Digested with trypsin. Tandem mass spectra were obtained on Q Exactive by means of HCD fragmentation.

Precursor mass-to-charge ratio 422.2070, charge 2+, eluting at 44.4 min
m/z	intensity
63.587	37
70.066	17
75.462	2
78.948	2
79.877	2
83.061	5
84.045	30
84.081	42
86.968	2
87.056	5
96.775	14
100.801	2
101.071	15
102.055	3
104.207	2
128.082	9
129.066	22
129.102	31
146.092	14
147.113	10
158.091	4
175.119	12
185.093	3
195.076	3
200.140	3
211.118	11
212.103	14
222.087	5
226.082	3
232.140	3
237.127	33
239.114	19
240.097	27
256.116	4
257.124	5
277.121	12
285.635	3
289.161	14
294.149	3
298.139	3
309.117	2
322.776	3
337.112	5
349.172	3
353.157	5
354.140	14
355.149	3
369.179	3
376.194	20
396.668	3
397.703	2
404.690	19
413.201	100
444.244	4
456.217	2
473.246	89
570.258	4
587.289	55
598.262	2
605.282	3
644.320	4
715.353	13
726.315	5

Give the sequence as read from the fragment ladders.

The neutral mass calculated from the precursor m/z 422.2070 and charge 2+ is 842.399 Da.

y fragments, read from the C-terminus, starting with one water and one proton (19.018):
y1 175.119: +156.101 = R
y2 232.140: +57.021 = G
y3 289.161: +57.021 = G
y4 376.194: +87.033 = S
y5 473.246: +97.052 = P
y6 587.289: +114.043 = N
y7 715.353: +128.064 = Q
From the final y ion to the full peptide (MH+): 128.05 = Q

With a calculated mass of 842.399 Da, QQNPSGGR is the matched peptide.

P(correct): 99%
What each peak is:
| m/z | ion |
|---|---|
| 70.07 | imm(P) |
| 84.05 | imm(Q-17) |
| 87.06 | imm(N) |
| 101.07 | a1 |
| 158.09 | y1-17 |
| 175.12 | y1 |
| 185.09 | int. PS |
| 212.10 | int. NP |
| 232.14 | y2 |
| 237.13 | y5^2+ |
| 239.11 | b2-18 |
| 240.10 | b2-17 |
| 257.12 | b2 |
| 285.64 | y6-17^2+ |
| 289.16 | y3 |
| 294.15 | y6^2+ |
| 349.17 | y7-18^2+ |
| 353.16 | b3-18 |
| 354.14 | b3-17 |
| 376.19 | y4 |
| 413.20 | precursor-18^2+ |
| 456.22 | y5-17 |
| 473.25 | y5 |
| 570.26 | y6-17 |
| 587.29 | y6 |
| 715.35 | y7 |